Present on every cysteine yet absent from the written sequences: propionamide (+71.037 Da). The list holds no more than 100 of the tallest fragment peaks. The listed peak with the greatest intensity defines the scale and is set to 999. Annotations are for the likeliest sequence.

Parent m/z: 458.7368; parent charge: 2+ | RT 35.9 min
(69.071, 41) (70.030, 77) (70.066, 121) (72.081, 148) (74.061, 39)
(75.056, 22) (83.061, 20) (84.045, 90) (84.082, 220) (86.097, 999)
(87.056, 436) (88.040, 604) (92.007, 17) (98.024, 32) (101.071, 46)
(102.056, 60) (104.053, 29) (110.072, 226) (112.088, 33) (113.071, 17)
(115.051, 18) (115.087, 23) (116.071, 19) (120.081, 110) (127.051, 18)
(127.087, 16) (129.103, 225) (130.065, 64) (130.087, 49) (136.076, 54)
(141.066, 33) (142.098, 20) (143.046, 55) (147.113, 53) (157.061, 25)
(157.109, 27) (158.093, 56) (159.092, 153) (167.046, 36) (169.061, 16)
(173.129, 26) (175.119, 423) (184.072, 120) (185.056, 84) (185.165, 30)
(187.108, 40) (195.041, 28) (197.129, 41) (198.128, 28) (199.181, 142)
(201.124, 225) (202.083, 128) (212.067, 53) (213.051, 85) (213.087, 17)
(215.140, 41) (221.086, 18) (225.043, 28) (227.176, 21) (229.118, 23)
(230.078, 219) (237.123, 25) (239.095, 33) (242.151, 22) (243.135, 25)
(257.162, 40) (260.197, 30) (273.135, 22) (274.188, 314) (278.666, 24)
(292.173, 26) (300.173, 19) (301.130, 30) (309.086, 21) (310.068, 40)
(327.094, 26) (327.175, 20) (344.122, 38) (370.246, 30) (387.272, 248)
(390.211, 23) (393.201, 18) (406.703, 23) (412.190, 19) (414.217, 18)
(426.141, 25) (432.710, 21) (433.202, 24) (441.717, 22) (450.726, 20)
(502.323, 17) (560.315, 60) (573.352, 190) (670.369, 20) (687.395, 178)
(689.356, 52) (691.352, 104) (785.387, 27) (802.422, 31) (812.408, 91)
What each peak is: 175.12: y1, 274.19: y2, 387.27: y3, 573.35: y4, 687.40: y5, 802.42: y6, 230.08: b2, 344.12: b3, 157.11: y1-H2O, 158.09: y1-NH3, 257.16: y2-NH3, 370.25: y3-NH3, 278.67: y4-NH3²⁺, 670.37: y5-NH3, 393.20: y6-NH3²⁺, 212.07: b2-H2O, 213.05: b2-NH3, 327.09: b3-NH3, 87.06: a1, 202.08: a2, 273.14: int. NW-CO, 300.17: int. WL, 301.13: int. NW, 414.22: int. NWL, 72.08: Imm-V, 86.10: Imm-L/I, 88.04: Imm-D, 112.09: Imm-R-NH3, 159.09: Imm-W
Ranking:
1. NDNWLVR | almost certain, 99%
Modified residues: none; Chemical formula: C40H61N13O12; Precursor mass error: +3.0 ppm; Explained intensity: 56%; Bond coverage: 6 of 6; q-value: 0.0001; Neutral mass: 915.459 Da

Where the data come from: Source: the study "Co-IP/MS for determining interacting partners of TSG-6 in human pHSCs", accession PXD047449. Sample from Homo sapiens. Recorded for this sample: material: primary hepatic stellate cells; treatment: vehicle (PBS); time: 1 h; extract: anti-His tag co-immunoprecipitation. Enzymatic digestion was performed using trypsin. Spectra from Orbitrap Fusion, fragmentation method HCD.